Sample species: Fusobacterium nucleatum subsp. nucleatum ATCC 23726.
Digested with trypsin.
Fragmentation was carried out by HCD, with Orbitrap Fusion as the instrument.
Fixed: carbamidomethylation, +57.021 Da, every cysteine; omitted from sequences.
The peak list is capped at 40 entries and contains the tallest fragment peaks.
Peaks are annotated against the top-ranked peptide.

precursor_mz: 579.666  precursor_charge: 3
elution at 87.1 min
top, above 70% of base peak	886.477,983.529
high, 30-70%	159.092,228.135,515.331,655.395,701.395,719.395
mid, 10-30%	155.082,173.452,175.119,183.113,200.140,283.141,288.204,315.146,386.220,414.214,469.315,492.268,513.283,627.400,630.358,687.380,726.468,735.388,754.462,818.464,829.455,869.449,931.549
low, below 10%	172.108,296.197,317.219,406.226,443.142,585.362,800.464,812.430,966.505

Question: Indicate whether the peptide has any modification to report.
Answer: None.

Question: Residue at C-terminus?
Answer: Arginine, symbol R.

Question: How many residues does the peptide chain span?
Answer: The peptide has 16 residues.

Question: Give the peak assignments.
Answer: int PG 155.08, Imm-W 159.09, y(1) 175.12, int NL-CO 200.14, int NL 228.14, int PGQ 283.14, y(2) 288.20, int GAW 315.15, y(7)-H2O++ 406.23, int VGAW 414.21, b(5) 469.32, y(9)++ 492.27, y(4) 515.33, a(6) 627.40, y(5) 630.36, b(6) 655.40, y(6) 701.40, a(7) 726.47, b(7) 754.46, y(7)-NH3 812.43, y(7) 829.46, y(8)-NH3 869.45, y(8) 886.48, y(9)-NH3 966.51, y(9) 983.53

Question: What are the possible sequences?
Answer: KIVGAWVPGQADNLLR
Probability correct: 0.99

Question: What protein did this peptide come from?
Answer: Glutaconyl-CoA decarboxylase subunit alpha (gcdA, D5RC23), residues 114 to 129.

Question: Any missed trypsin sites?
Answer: 1 in total, after K1.

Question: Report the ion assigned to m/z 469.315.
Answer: mz=469.315; ion=b(5); description=the first 5 residues (KIVGA), charge 1+